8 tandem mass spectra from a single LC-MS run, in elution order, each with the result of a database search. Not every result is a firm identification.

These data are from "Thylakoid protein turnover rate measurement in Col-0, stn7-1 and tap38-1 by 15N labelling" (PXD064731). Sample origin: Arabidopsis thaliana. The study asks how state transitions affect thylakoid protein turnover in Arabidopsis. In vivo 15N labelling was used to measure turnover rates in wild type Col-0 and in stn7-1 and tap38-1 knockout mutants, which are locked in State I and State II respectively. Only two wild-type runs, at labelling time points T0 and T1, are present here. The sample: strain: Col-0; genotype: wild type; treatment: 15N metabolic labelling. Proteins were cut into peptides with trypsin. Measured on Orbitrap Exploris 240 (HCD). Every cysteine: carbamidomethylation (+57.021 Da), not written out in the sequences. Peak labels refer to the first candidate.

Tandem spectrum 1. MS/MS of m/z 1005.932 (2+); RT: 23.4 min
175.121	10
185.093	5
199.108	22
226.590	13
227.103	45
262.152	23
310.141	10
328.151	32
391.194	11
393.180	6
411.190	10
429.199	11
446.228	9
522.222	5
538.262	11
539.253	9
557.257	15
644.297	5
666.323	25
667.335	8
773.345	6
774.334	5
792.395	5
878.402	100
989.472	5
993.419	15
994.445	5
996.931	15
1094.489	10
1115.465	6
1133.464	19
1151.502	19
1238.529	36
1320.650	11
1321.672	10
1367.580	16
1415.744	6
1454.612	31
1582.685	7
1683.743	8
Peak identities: y1 +R 175.121; y2 +S 262.152; y3 +E 391.194; y4 +F 538.262; y5 +Q 666.323; y7 +PD 878.402; y8 +D 993.419; y9 +T 1094.489; y10 +G 1151.502; y11 +S 1238.529; y12 +E 1367.580; y13 +S 1454.612; y14 +Q 1582.685; y15 +T 1683.743; b2 +PE 227.103; b3 +T 328.151; b4 +T 429.199; b5 +Q 557.257; b6 +S 644.297; b7 +E 773.345; b11 1133.464; b3-18 310.141; b4-18 411.190; b5-18 539.253; b11-18 1115.465; a2 199.108; prec-18^2+ 996.931
Peptide: PETTQSESGTDPDQFESR, confident

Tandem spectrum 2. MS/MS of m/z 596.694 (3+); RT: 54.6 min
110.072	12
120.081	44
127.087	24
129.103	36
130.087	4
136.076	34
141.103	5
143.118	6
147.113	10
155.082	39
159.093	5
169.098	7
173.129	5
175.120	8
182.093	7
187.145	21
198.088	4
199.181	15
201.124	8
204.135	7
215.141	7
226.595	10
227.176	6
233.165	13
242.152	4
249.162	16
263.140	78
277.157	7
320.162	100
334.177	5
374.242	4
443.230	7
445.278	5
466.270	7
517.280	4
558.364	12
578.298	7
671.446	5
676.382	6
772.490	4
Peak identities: y1 +K 147.113; y2 +G 204.135; y4 +GL 374.242; y5 +A 445.278; y6 +L 558.364; y7 +L 671.446; y8 +T 772.490; y1-18 129.103; y1-17 130.087; immonium Y 136.076
Peptide: LKPTVVTYNTLLAGLGK, probable

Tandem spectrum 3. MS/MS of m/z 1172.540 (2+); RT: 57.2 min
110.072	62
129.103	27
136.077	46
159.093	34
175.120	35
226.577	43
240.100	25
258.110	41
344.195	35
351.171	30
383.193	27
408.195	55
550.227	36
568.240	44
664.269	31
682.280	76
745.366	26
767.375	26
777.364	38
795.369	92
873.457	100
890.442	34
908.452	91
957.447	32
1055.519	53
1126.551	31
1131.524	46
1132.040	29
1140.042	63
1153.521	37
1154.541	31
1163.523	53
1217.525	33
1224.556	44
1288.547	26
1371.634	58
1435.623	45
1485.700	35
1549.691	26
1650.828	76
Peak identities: y3 +GM[Oxidation]K 351.171; y4 +G 408.195; y10 1217.525; y11 +A 1288.547; y12 +F 1435.623; b5 568.240; b6 +N 682.280; b7 +L 795.369; b8 +L 908.452; b9 +F 1055.519; b10 +A 1126.551; y1-18 129.103; y4-64 344.195; y7-64 745.366; y10-64 1153.521; y11-64 1224.556; b5-18 550.227; b6-18 664.269; b7-18 777.364; b8-18 890.442; a7 767.375; prec-64^2+ 1140.042; prec-17^2+ 1163.523; immonium H 110.072; immonium W 159.093
Peptide: EEATHNLLFATCFNTWGGM[Oxidation]K selected as M+1, probable

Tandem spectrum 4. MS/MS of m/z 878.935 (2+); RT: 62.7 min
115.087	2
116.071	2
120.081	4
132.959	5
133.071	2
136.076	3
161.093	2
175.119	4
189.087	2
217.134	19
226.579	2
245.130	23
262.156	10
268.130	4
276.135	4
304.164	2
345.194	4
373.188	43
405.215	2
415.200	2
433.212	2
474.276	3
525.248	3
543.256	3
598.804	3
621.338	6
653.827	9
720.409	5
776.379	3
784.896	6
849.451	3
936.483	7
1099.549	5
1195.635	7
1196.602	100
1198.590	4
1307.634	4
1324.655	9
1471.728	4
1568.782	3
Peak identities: y1 +R 175.119; y2 +Q[Deamidated] 304.164; y4 +GI 474.276; y5 +F 621.338; y6 +V 720.409; y7 +E 849.451; y8 +S 936.483; y9 +Y 1099.549; y10 +P 1196.602; y10^2+ 598.804; y11 +Q 1324.655; y12 +F 1471.728; y13 +P 1568.782; y13^2+ 784.896; b2 +ST 189.087; b4 +PF 433.212; y11-17 1307.634; y11-18^2+ 653.827; y13-17^2+ 776.379; b3-18 268.130; b4-18 415.200; b5-18 543.256; a2 161.093; a4 405.215; internal PF-28 217.134; internal PF 245.130; internal FQ 276.135; internal PFQ 373.188; immonium F 120.081; immonium Y 136.076
Peptide: STPFQPYSEVFGIQ[Deamidated]R, possible; STPFQPYSEVFGLQ[Deamidated]R, possible
Leucine and isoleucine cannot be told apart here.

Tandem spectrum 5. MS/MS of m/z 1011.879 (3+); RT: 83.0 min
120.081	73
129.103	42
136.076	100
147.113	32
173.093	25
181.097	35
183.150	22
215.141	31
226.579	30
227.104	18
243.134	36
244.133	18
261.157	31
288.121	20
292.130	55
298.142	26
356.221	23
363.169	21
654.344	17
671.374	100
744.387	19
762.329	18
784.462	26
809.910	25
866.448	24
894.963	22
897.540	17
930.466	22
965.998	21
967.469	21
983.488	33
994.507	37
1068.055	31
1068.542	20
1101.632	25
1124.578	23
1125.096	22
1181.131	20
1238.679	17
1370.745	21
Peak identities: y1 +K 147.113; y2 +N 261.157; y6 671.374; y7 +I 784.462; y8 +I 897.540; y10 +GF 1101.632; b12^2+ 744.387; b13^2+ +M 809.910; b14^2+ +L 866.448; b15^2+ +G 894.963; b16^2+ +A 930.466; b17^2+ +A 965.998; b18^2+ +G 994.507; b19^2+ +F 1068.055; b20^2+ +I 1124.578; b21^2+ +I 1181.131; y1-18 129.103; y2-17 244.133; y6-17 654.344; internal EL-28 215.141; internal PE 227.104; internal EL 243.134; internal PEA 298.142; internal ELI 356.221; immonium F 120.081; immonium Y 136.076
Peptide: YQ[Deamidated]AFELIHARWAMLGAAGFIIPEALNK selected as M+2, probable

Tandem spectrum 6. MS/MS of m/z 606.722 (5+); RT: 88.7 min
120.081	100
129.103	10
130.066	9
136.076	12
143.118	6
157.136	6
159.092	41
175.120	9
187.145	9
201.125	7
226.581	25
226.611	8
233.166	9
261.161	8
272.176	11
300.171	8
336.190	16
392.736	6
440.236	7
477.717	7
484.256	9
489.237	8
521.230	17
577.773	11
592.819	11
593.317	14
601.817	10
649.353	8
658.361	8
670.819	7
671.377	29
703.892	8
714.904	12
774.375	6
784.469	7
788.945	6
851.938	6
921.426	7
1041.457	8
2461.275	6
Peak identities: y1 +R 175.120; y4 +HGA 440.236; y8^2+ 477.717; y9 +S 1041.457; y9^2+ 521.230; y10^2+ +L 577.773; y11^2+ +W 670.819; b11^2+ 601.817; b12^2+ +I 658.361; b13^2+ +I 714.904; b11-18^2+ 592.819; b12-18^2+ 649.353; internal LS 201.125; internal IF-28 233.166; internal IF 261.161; internal LW-28 272.176; internal LW 300.171; immonium F 120.081; immonium Y 136.076; immonium W 159.092; b11-18^2+ 13C 593.317
Peptide: KVFSAHFGQLSIIFLWLSGM[Oxidation]YFHGAR selected as M+1, probable

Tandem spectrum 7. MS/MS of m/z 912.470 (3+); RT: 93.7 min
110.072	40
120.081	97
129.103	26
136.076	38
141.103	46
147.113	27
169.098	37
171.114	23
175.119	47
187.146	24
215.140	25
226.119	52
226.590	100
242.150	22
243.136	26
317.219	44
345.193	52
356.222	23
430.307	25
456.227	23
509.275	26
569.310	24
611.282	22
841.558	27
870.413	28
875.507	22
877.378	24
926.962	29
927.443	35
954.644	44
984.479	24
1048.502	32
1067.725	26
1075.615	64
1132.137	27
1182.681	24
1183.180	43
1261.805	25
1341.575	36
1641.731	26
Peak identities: y1 +R 175.119; y5 611.282; y7 +HE 877.378; y11 1341.575; b2 +LG 171.114; b5-17 509.275; internal IEI 356.222; immonium H 110.072; immonium F 120.081; immonium Y 136.076
Peptide: LGLQNIEIIVADISTFEHEGTYDR selected as M+2, probable

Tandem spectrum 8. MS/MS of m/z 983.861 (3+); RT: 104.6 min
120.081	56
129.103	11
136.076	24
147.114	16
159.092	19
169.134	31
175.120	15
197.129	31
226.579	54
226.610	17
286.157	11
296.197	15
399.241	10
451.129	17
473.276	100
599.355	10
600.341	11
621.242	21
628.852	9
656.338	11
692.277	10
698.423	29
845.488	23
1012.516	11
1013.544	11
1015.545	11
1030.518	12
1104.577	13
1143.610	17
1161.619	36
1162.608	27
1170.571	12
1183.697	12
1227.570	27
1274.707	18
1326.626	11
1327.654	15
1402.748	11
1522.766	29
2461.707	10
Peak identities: y1 +K 147.114; y5 656.338; y10 1227.570; y11 +V 1326.626; y13 +PV 1522.766; b9 1030.518; b10 +L 1143.610; y1-18 129.103; b9-18 1012.516; internal PVV 296.197; immonium F 120.081; immonium Y 136.076; immonium W 159.092
Peptide: VSENWISTILLVAPVVGTYSYAQYFK selected as M+1, probable